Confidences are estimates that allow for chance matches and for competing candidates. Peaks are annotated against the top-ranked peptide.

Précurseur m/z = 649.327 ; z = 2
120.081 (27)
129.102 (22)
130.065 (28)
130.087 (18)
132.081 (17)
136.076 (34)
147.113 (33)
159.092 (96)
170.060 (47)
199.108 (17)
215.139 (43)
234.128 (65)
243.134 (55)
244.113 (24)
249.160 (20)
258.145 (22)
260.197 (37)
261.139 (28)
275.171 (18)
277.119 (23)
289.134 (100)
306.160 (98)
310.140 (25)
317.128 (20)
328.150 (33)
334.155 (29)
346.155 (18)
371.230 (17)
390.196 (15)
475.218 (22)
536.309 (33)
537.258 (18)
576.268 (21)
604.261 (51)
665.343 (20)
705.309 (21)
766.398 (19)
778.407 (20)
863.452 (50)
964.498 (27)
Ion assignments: immonium F 120.081 | y1-H2O 129.102 | y1-NH3 130.087 | y1 147.113 | immonium W 159.092 | y2 260.197 | a2 306.160 | internal-PTE-H2O 310.140 | internal-PTE 328.150 | b2 334.155 | y3-H2O 371.230 | internal-PTEF 475.218 | y4 536.309 | internal-PTEFE 604.261 | y6 766.398 | y7 863.452 | y8 964.498
Proposed sequence: WFTPTEFEIK - 99%
Explained intensity: 48%
Bond coverage: 6 of 9
Measured neutral mass: 1296.639 Da

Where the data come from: Experimental condition: run type: standard. Fragmentation = HCD. Origin: chemical peptide synthesis.